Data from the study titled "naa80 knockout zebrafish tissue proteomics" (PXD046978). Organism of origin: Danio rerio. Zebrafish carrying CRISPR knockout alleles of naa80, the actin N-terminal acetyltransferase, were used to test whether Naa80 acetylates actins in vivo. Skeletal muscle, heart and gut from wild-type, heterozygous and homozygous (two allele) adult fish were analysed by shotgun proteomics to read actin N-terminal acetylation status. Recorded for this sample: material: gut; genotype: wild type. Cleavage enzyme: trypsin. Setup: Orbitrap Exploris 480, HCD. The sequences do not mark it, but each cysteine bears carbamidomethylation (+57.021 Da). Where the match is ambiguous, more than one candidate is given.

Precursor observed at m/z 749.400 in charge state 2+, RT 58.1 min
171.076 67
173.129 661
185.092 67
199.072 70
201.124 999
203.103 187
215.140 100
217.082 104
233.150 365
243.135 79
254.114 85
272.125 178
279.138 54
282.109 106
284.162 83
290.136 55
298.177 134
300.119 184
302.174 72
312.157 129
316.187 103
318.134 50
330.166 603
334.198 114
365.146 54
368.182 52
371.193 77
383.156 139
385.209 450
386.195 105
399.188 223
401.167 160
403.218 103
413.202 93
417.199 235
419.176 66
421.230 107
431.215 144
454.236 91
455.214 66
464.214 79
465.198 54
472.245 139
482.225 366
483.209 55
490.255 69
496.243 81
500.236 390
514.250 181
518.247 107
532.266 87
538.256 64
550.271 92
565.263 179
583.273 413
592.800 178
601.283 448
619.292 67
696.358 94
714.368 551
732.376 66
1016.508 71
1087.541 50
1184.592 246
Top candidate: SIIPADQLQQEQK
Probability correct: 0.60
Other possibilities: nothing close
Precursor neutral mass: 1496.785 Da
Ion assignments: 201.12 [b2] | 173.13 [a2] | 1184.59 [y10] | 592.80 [y10++] | 1016.51 [y8] | 1087.54 [y9]